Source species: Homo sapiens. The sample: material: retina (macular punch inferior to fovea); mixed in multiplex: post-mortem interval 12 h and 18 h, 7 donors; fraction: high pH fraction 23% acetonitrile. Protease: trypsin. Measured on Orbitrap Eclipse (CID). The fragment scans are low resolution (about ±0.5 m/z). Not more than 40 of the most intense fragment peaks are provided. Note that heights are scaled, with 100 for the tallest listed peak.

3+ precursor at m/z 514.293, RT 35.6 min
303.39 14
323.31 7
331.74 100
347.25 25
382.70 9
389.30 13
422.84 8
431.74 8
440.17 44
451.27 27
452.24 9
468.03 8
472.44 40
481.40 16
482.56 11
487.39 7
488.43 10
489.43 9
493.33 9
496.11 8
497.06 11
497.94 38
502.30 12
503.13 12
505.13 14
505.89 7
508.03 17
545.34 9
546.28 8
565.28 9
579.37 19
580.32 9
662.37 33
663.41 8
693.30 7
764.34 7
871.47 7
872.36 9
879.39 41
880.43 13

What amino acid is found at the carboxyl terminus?
Lysine (K).

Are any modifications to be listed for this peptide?
Yes, it is modified: a TMTpro tag on the N-terminus, oxidation on M1 and a TMTpro tag on K8.

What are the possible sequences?
[TMTpro]-M[Oxidation]LQADPNK[TMTpro] - 0.99

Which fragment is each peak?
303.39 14 ?
323.31 7 ?
331.74 100 y3^2+
347.25 25 ?
382.70 9 b4^2+
389.30 13 y4^2+
422.84 8 ?
431.74 8 ?
440.17 44 b5^2+
451.27 27 y1
452.24 9 ?
468.03 8 ?
472.44 40 ?
481.40 16 ?
482.56 11 ?
487.39 7 ?
488.43 10 ?
489.43 9 ?
493.33 9 ?
496.11 8 ?
497.06 11 ?
497.94 38 ?
502.30 12 ?
503.13 12 ?
505.13 14 ?
505.89 7 ?
508.03 17 ?
545.34 9 y7^2+
546.28 8 ?
565.28 9 y2 or b2
579.37 19 ?
580.32 9 ?
662.37 33 y3
663.41 8 y3 iso1
693.30 7 b3
764.34 7 b4
871.47 7 ?
872.36 9 ?
879.39 41 b5
880.43 13 b5 iso1